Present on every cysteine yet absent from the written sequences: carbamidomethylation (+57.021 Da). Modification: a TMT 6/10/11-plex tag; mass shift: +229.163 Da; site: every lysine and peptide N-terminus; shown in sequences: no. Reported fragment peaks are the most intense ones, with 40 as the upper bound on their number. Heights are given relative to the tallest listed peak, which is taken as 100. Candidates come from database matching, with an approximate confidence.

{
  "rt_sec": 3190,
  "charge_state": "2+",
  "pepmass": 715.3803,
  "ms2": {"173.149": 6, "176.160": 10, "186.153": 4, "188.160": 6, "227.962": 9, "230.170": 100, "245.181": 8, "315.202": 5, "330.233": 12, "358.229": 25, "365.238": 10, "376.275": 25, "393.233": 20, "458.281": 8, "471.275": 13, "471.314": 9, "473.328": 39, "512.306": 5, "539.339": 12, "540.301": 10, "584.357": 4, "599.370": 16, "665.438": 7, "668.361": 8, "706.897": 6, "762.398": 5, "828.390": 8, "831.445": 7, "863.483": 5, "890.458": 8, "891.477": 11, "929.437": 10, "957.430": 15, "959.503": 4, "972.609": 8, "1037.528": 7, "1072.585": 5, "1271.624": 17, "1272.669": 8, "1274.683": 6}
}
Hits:
- YFQCEPK (secure)
Matched intensity: 55%
Bonds covered: 6 of 6
Measured neutral mass: 1428.746 Da
Stretches of unproven order: none
Assigned peaks:
cleaved tag 230.17
a1 365.24
y1 376.28
b1 393.23
y2 473.33
a2 512.31
b2 540.30
y3-18 584.36
b3 668.36
y4 762.40
b4 828.39
y5 890.46
a5 929.44
b5 957.43
y6 1037.53

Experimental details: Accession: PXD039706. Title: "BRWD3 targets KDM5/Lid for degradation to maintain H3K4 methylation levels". Source organism: Drosophila melanogaster. Conditions of this sample: material: embryos; time: 18-24 h after egg laying; extract: anti-HA immunoprecipitation; mixed conditions: BRWD3-HA IP and Oregon-R control IP, 3 replicates each. The protease here was trypsin. Tandem mass spectra were obtained on Orbitrap Fusion by means of HCD fragmentation.